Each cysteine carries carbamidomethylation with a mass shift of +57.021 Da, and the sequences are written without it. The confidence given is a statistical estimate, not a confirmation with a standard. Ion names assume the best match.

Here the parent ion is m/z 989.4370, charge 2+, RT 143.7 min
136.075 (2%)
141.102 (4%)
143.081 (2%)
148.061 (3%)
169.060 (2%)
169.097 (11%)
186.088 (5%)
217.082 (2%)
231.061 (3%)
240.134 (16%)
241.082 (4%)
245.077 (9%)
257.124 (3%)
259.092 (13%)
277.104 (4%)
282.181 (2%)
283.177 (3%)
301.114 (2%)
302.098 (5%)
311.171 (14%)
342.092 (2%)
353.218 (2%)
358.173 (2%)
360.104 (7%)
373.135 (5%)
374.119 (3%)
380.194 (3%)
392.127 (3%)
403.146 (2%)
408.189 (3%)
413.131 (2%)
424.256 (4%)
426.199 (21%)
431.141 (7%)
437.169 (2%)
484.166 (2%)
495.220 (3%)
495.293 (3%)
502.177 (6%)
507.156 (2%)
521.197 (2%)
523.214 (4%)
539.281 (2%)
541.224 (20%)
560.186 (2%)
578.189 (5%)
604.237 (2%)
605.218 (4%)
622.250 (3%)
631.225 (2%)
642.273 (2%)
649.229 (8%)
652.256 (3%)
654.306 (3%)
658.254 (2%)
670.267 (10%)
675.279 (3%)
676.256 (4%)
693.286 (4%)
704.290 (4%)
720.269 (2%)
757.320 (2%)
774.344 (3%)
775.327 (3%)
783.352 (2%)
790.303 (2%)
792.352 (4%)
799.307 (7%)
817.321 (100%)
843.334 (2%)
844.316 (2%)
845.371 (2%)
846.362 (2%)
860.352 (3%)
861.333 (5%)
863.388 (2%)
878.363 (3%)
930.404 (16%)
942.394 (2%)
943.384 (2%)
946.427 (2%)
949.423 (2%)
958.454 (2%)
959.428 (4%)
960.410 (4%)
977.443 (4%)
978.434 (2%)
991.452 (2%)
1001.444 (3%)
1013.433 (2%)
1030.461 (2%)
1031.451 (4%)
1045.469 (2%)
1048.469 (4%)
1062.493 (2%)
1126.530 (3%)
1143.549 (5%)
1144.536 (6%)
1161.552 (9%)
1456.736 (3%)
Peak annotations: y(1) +E (148.061), y(2) +E (277.104), y(3) +D (392.127), y(4) +D (507.156), y(5) +A (578.189), y(6) +A (649.229), y(7) +A (720.269), y(8) +P (817.321), y(9) +L (930.404), y(10) +A (1001.444), b(2) +GQ (186.088), b(3) +A (257.124), b(4) +T (358.173), b(7) +GYD (693.286), b(9) +NA (878.363), b(10) +V (977.443), b(11) +A (1048.469), b(12) +L (1161.552), y(2)-H2O (259.092), y(3)-H2O (374.119), y(5)-H2O (560.186), y(6)-H2O (631.225), y(8)-H2O (799.307), b(2)-NH3 (169.060), b(7)-H2O (675.279), b(7)-NH3 (676.256), b(8)-NH3 (790.303), b(9)-H2O (860.352), b(9)-NH3 (861.333), b(10)-H2O (959.428), b(10)-NH3 (960.410), b(11)-H2O (1030.461), b(11)-NH3 (1031.451), b(12)-H2O (1143.549), b(12)-NH3 (1144.536), int(PA-CO) (141.102), int(AA) (143.081), int(PA) (169.097), int(DE-CO) (217.082), int(DD) (231.061), int(PAA) (240.134), int(DE) (245.077), int(ALP) (282.181), int(DNA) (301.114), int(ADD) (302.098), int(PAAA) (311.171), int(DDE-H2O) (342.092), int(ALPA) (353.218), int(DDE) (360.104), int(AADD) (373.135), int(PAAAD) (426.199), int(ADDE) (431.141), int(TGYD) (437.169), int(PAAADD) (541.224), imm. Y (136.075)
Proposed peptides:
1. GQATGYDNAVALPAAADDEE	99%
Modifications: none
Molecular formula: C82H124N22O35
Backbone bonds with an ion: 15 of 19
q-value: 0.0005
Precursor neutral mass: 1976.859 Da
Specificity: one end was not made by the enzyme

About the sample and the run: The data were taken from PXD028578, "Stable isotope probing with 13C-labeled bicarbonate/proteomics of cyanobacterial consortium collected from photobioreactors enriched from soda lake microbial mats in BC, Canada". The sample material stems from Phormidium sp. OSCR. Sample details: material: cell pellet; treatment: 13C-bicarbonate (2% 13C); setting: stirred photobioreactor, 16:8 h light:dark. Protease for the digest: trypsin. MS/MS on Q Exactive, fragmentation by HCD.